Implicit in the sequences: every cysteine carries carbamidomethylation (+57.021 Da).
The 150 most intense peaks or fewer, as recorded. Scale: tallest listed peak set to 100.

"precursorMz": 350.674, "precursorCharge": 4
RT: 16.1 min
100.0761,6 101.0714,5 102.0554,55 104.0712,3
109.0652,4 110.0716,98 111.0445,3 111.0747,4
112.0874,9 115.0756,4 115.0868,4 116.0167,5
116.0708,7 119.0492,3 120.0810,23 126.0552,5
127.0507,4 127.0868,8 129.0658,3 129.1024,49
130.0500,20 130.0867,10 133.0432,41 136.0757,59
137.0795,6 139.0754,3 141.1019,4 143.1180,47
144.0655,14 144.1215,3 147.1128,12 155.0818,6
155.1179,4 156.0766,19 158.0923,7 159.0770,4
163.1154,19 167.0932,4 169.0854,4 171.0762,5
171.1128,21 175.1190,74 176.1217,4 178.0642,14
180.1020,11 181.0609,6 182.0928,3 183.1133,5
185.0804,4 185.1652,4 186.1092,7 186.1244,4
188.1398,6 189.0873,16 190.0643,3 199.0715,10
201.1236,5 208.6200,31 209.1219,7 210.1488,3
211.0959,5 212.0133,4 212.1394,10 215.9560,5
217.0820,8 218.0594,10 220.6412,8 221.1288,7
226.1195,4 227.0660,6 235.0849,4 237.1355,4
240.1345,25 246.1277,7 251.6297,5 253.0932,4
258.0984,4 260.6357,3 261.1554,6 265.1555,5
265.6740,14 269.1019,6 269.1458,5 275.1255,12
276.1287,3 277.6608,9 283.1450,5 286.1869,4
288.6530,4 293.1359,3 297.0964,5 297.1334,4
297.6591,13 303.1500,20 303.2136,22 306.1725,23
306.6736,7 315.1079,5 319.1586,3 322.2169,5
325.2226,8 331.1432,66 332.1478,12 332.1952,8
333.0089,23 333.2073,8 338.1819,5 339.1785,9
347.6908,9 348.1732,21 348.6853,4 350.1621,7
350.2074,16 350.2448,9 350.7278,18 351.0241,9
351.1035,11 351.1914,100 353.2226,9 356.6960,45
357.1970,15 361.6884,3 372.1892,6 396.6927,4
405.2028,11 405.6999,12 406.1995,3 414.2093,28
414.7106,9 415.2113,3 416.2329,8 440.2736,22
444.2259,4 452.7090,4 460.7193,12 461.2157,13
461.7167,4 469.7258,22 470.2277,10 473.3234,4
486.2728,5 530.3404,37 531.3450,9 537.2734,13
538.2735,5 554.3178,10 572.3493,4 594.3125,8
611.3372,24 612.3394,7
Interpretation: LGCIEDTGNHKR, firm
PTMs: only the fixed ones
Chemical formula: C56H94N20O20S
Theoretical neutral mass: 1398.6674 Da
Matched intensity: 46%
Bonds covered: 10 of 11
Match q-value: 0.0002
Measured neutral mass: 1398.667 Da
Residues whose order the peaks leave open: L1-G2
Interpreted peaks: [(102.0554, "imm. E"), (110.0716, "imm. H"), (111.0747, "imm. H+i"), (112.0874, "imm. R-NH3"), (133.0432, "imm. C(cam)"), (143.1180, "a2"), (144.1215, "a2+i"), (158.0923, "y1-NH3"), (159.0770, "internal TG"), (171.1128, "b2"), (175.1190, "y1"), (176.1217, "y1+i"), (189.0873, "internal DT-CO"), (190.0643, "internal GC-CO"), (199.0715, "internal DT-H2O"), (217.0820, "internal DT"), (218.0594, "internal GC"), (220.6412, "y3²⁺"), (269.1458, "y4-NH3²⁺"), (277.6608, "y4²⁺"), (286.1869, "y2-NH3"), (297.6591, "y5-NH3²⁺"), (303.1500, "a3"), (303.2136, "y2"), (306.1725, "y5²⁺"), (306.6736, "y5²⁺+i"), (331.1432, "b3"), (332.1478, "b3+i"), (347.6908, "y6-H2O²⁺"), (356.6960, "y6²⁺"), (357.1970, "y6²⁺+i"), (405.2028, "y7-H2O²⁺"), (405.6999, "y7-NH3²⁺"), (406.1995, "y7-NH3²⁺+i"), (414.2093, "y7²⁺"), (414.7106, "y7²⁺+i"), (415.2113, "y7²⁺+2i"), (416.2329, "a4"), (440.2736, "y3"), (444.2259, "b4"), (469.7258, "y8-H2O²⁺"), (470.2277, "y8-H2O²⁺+i"), (554.3178, "y4"), (594.3125, "y5-NH3"), (611.3372, "y5"), (612.3394, "y5+i")]

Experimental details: Sample from Arabidopsis thaliana. Protease: trypsin. Data were collected with HCD fragmentation on Q Exactive HF-X.